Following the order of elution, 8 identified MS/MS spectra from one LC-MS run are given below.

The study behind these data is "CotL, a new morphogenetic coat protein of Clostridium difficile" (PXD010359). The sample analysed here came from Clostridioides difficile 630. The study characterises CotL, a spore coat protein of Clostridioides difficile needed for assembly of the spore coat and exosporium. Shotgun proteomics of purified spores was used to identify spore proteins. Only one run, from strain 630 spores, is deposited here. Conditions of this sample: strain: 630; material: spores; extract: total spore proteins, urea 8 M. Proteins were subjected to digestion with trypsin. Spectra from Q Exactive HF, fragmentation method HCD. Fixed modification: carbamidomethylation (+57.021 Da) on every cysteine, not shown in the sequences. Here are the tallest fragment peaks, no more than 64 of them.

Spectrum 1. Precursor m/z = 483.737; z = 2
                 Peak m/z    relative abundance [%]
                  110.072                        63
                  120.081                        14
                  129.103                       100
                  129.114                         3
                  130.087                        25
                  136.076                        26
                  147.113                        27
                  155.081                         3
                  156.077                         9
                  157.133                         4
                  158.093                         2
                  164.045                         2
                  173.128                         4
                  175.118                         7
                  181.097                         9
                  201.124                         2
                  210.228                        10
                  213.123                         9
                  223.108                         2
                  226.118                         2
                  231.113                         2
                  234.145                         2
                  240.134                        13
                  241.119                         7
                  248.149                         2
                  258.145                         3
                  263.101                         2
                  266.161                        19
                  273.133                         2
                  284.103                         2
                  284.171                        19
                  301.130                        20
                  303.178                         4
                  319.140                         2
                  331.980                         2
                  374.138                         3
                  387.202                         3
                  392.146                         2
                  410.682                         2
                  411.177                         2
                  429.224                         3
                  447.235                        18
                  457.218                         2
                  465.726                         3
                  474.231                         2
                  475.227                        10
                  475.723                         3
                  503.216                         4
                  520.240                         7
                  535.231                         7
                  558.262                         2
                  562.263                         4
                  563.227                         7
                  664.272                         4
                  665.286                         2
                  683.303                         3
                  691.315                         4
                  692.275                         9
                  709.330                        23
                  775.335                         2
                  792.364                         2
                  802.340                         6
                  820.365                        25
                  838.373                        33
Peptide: KEFDYHK
Certainty: almost certain, 99%
Monoisotopic mass: 965.4607 Da
Annotated peaks: 147.113 (y1 +K), 284.171 (y2 +H), 447.235 (y3 +Y), 562.263 (y4 +D), 709.330 (y5 +F), 838.373 (y6 +E), 258.145 (b2 +KE), 520.240 (b4 +FD), 683.303 (b5 +Y), 820.365 (b6 +H), 410.682 (b6^2), 129.103 (y1-H2O), 130.087 (y1-NH3), 266.161 (y2-H2O), 429.224 (y3-H2O), 691.315 (y5-H2O), 411.177 (y6-NH3^2), 240.134 (b2-H2O), 241.119 (b2-NH3), 387.202 (b3-H2O), 503.216 (b4-NH3), 792.364 (a6), 475.227 (prec-NH3^2), 263.101 (FD internal), 273.133 (YH-CO internal), 301.130 (YH internal), 392.146 (EFD internal), 563.227 (FDYH internal), 110.072 (H immonium), 120.081 (F immonium), 136.076 (Y immonium)

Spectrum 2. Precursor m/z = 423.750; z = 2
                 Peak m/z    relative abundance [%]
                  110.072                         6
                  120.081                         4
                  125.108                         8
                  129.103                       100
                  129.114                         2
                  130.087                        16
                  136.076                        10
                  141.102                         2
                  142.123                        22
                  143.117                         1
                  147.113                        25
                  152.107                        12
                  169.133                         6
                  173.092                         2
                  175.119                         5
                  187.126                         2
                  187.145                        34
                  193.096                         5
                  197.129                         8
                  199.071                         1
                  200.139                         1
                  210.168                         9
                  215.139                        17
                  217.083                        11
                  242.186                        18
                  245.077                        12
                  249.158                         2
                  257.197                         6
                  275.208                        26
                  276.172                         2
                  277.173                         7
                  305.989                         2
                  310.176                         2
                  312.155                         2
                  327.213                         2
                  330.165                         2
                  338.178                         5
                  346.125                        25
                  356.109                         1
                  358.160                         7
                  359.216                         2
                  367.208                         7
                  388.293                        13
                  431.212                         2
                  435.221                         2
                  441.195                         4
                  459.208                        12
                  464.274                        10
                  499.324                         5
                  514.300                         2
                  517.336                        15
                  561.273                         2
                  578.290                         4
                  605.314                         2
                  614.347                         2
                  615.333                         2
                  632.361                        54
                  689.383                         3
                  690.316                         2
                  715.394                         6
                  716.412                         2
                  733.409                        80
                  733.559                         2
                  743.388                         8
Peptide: LTDELKK
Certainty: almost certain, 99%
Monoisotopic mass: 845.4858 Da
Annotated peaks: 147.113 (y1 +K), 275.208 (y2 +K), 388.293 (y3 +L), 517.336 (y4 +E), 632.361 (y5 +D), 733.409 (y6 +T), 367.208 (y6^2), 215.139 (b2 +LT), 330.165 (b3 +D), 459.208 (b4 +E), 129.103 (y1-H2O), 130.087 (y1-NH3), 257.197 (y2-H2O), 499.324 (y4-H2O), 614.347 (y5-H2O), 615.333 (y5-NH3), 715.394 (y6-H2O), 197.129 (b2-H2O), 312.155 (b3-H2O), 441.195 (b4-H2O), 187.145 (a2), 431.212 (a4), 199.071 (TD-H2O internal), 217.083 (TD internal), 242.186 (LK internal), 245.077 (DE internal), 346.125 (TDE internal), 358.160 (DEL internal)

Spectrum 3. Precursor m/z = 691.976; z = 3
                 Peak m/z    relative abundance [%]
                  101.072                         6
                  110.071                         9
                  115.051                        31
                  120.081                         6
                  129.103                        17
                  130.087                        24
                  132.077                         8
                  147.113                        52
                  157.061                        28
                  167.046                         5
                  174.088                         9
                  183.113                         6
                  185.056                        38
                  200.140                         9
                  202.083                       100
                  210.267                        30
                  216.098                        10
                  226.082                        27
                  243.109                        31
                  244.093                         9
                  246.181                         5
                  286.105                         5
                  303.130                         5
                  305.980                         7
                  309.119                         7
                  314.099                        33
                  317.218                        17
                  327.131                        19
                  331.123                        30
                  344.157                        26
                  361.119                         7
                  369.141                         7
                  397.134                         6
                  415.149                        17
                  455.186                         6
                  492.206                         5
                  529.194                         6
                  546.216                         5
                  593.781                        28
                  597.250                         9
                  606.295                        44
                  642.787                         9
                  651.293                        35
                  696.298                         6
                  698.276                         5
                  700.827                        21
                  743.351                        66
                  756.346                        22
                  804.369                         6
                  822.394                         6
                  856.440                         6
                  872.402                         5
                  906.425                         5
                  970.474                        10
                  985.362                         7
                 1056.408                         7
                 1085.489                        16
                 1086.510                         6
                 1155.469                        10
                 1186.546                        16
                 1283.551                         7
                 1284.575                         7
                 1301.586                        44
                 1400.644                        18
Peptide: SNETNQVDTDNIHCEAVK
Certainty: almost certain, 99%
Monoisotopic mass: 2072.9069 Da
Annotated peaks: 147.113 (y1 +K), 246.181 (y2 +V), 317.218 (y3 +A), 606.295 (y5 +CE), 743.351 (y6 +H), 856.440 (y7 +I), 970.474 (y8 +N), 1085.489 (y9 +D), 1186.546 (y10 +T), 593.781 (y10^2), 1301.586 (y11 +D), 651.293 (y11^2), 1400.644 (y12 +V), 700.827 (y12^2), 872.402 (y15^2 +TNQ), 202.083 (b2 +SN), 331.123 (b3 +E), 546.216 (b5 +TN), 129.103 (y1-H2O), 130.087 (y1-NH3), 1283.551 (y11-H2O), 642.787 (y11-NH3^2), 756.346 (y13-NH3^2), 185.056 (b2-NH3), 314.099 (b3-NH3), 415.149 (b4-NH3), 529.194 (b5-NH3), 174.088 (a2), 303.130 (a3), 216.098 (TN internal), 226.082 (NE-H2O internal), 243.109 (NQ internal), 244.093 (NE internal), 344.157 (TNQ internal), 361.119 (CEA internal), 101.072 (Q immonium), 110.071 (H immonium)

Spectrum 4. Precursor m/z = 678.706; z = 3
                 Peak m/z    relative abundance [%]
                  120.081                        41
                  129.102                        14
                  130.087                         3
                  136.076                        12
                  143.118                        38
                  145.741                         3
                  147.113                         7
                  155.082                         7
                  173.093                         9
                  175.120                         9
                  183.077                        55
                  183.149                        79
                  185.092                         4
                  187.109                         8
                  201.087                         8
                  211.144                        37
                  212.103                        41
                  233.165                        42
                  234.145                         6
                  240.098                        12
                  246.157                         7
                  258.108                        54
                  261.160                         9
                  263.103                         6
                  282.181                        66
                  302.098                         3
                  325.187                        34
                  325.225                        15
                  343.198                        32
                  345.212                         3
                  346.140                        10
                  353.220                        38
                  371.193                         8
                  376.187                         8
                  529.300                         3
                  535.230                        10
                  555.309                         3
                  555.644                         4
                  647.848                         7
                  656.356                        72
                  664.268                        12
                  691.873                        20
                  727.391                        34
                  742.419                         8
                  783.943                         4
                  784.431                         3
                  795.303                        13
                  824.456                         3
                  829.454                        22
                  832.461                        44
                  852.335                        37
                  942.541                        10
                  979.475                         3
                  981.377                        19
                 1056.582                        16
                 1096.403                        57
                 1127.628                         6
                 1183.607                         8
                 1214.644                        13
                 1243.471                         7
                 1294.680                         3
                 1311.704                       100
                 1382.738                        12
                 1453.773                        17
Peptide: EAGIPIAAPSANISGRPSPTK
Certainty: almost certain, 99%
Monoisotopic mass: 2033.0906 Da
Annotated peaks: 147.113 (y1 +K), 345.212 (y3 +PT), 529.300 (y5 +PS), 742.419 (y7 +GR), 829.454 (y8 +S), 942.541 (y9 +I), 1056.582 (y10 +N), 1127.628 (y11 +A), 1214.644 (y12 +S), 1311.704 (y13 +P), 656.356 (y13^2), 1382.738 (y14 +A), 691.873 (y14^2), 1453.773 (y15 +A), 727.391 (y15^2), 832.461 (y17^2 +PI), 201.087 (b2 +EA), 258.108 (b3 +G), 371.193 (b4 +I), 129.102 (y1-H2O), 130.087 (y1-NH3), 555.309 (y11-H2O^2), 1294.680 (y13-NH3), 647.848 (y13-NH3^2), 183.077 (b2-H2O), 240.098 (b3-H2O), 173.093 (a2), 343.198 (a4), 183.149 (IP-CO internal), 185.092 (PS internal), 211.144 (IP internal), 282.181 (PIA internal), 353.220 (PIAA internal)
Likely interfering peptide: LFDEGMECEAR (2+), giving 175.120 (y1), 246.157 (y2), 261.160 (b2), 376.187 (b3), 535.230 (y4), 664.268 (y5), 852.335 (y7), 981.377 (y8), 1096.403 (y9), 1243.471 (y10)

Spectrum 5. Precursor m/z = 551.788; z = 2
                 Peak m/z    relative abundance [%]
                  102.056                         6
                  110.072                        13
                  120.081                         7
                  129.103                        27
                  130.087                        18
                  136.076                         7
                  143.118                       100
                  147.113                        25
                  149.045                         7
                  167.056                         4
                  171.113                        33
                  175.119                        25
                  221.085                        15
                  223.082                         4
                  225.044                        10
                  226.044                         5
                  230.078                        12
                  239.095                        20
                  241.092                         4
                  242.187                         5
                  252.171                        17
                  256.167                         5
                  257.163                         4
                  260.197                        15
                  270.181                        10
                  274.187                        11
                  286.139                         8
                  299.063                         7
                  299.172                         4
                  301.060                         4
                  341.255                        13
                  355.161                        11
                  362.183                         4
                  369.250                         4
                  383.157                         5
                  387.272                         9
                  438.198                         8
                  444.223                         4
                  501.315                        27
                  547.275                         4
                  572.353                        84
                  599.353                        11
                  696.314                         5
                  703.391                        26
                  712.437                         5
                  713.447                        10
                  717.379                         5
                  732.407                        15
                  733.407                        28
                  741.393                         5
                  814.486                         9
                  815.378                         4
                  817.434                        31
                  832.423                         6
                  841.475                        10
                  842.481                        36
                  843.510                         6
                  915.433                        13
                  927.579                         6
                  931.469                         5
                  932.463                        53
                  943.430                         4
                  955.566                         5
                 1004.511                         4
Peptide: GLDNMANLVR
Certainty: almost certain, 99%
Monoisotopic mass: 1101.5601 Da
Annotated peaks: 175.119 (y1 +R), 274.187 (y2 +V), 387.272 (y3 +L), 501.315 (y4 +N), 572.353 (y5 +A), 703.391 (y6 +M), 817.434 (y7 +N), 932.463 (y8 +D), 171.113 (b2 +GL), 286.139 (b3 +D), 257.163 (y2-NH3), 915.433 (y8-NH3), 383.157 (b4-NH3), 143.118 (a2), 230.078 (DN internal), 299.172 (ANL internal)

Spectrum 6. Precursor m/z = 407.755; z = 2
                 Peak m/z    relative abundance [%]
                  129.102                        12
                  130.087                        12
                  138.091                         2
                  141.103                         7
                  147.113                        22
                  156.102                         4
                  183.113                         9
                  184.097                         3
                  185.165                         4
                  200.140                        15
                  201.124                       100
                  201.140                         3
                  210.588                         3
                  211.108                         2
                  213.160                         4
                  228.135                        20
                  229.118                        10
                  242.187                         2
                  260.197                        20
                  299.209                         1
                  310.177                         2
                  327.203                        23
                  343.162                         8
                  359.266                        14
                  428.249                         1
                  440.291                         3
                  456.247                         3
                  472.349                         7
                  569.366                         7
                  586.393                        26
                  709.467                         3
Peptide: DLNIVIK
Certainty: almost certain, 99%
Monoisotopic mass: 813.4960 Da
Annotated peaks: 147.113 (y1 +K), 260.197 (y2 +I), 359.266 (y3 +V), 472.349 (y4 +I), 586.393 (y5 +N), 229.118 (b2 +DL), 343.162 (b3 +N), 456.247 (b4 +I), 129.102 (y1-H2O), 130.087 (y1-NH3), 242.187 (y2-H2O), 569.366 (y5-NH3), 211.108 (b2-H2O), 201.124 (a2), 428.249 (a4), 185.165 (IV-CO internal), 200.140 (LN-CO internal), 213.160 (IV internal), 228.135 (LN internal), 327.203 (NIV internal), 440.291 (LNIV internal)

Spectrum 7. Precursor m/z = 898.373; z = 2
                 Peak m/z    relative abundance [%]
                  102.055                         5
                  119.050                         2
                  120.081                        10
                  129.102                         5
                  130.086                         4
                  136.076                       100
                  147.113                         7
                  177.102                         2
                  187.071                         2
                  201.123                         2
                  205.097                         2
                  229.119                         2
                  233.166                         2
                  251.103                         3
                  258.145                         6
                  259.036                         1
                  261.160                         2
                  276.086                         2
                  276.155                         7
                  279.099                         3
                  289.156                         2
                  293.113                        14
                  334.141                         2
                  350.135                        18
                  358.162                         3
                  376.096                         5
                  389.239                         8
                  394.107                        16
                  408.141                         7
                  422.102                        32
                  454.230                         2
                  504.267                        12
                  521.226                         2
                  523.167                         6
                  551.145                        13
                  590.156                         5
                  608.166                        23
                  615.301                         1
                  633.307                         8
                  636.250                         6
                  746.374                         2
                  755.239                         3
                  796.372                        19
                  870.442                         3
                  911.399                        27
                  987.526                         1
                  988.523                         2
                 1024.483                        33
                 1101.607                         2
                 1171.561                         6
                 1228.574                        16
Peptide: CDYEGFLDYEDLEK
Certainty: almost certain, 99%
Monoisotopic mass: 1794.7294 Da
Annotated peaks: 147.113 (y1 +K), 276.155 (y2 +E), 389.239 (y3 +L), 504.267 (y4 +D), 633.307 (y5 +E), 796.372 (y6 +Y), 911.399 (y7 +D), 1024.483 (y8 +L), 1171.561 (y9 +F), 1228.574 (y10 +G), 129.102 (y1-H2O), 130.086 (y1-NH3), 258.145 (y2-H2O), 615.301 (y5-H2O), 177.102 (GF-CO internal), 187.071 (EG internal), 201.123 (LD-CO internal), 205.097 (GF internal), 229.119 (LD internal), 233.166 (FL-CO internal), 251.103 (DY-CO internal), 261.160 (FL internal), 279.099 (DY internal), 293.113 (YE internal), 334.141 (EGF internal), 350.135 (YEG internal), 358.162 (EDL internal), 408.141 (DYE internal), 521.226 (LDYE internal), 523.167 (DYED internal), 102.055 (E immonium), 120.081 (F immonium), 136.076 (Y immonium)

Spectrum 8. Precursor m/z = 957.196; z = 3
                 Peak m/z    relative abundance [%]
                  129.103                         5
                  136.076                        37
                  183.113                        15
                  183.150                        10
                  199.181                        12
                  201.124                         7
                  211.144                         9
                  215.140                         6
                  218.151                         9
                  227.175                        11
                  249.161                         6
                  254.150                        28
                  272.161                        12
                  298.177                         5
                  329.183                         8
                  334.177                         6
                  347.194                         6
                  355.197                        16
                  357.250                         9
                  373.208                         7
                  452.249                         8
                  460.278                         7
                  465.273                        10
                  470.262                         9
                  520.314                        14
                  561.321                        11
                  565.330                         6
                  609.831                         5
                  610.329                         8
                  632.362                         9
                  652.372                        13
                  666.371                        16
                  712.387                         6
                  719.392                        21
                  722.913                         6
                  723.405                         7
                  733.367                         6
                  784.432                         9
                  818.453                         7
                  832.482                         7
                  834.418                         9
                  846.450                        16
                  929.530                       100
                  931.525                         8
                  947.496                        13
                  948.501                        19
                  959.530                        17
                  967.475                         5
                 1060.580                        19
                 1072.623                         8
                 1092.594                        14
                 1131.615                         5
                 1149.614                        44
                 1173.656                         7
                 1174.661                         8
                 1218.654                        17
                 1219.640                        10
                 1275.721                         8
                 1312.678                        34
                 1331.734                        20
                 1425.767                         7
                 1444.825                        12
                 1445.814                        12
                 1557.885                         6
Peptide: LSAITPLAHEQGILIYGYPLSATIEAK
Certainty: highly likely, 95%
Monoisotopic mass: 2868.5637 Da
Annotated peaks: 218.151 (y2 +AK), 347.194 (y3 +E), 460.278 (y4 +I), 561.321 (y5 +T), 632.362 (y6 +A), 719.392 (y7 +S), 832.482 (y8 +L), 929.530 (y9 +P), 465.273 (y9^2), 1092.594 (y10 +Y), 1149.614 (y11 +G), 1312.678 (y12 +Y), 1425.767 (y13 +I), 201.124 (b2 +LS), 272.161 (b3 +A), 1218.654 (b12), 609.831 (b12^2), 1331.734 (b13 +I), 666.371 (b13^2), 1444.825 (b14 +L), 722.913 (b14^2), 1557.885 (b15 +I), 129.103 (y1-H2O), 329.183 (y3-H2O), 1131.615 (y11-H2O), 183.113 (b2-H2O), 254.150 (b3-H2O), 565.330 (b6-H2O), 183.150 (PL-CO internal), 199.181 (IL-CO internal), 211.144 (PL internal), 215.140 (IT internal), 227.175 (IL internal), 298.177 (PLS internal), 334.177 (IYG internal), 373.208 (SAIT internal), 470.262 (PLSAT internal), 136.076 (Y immonium)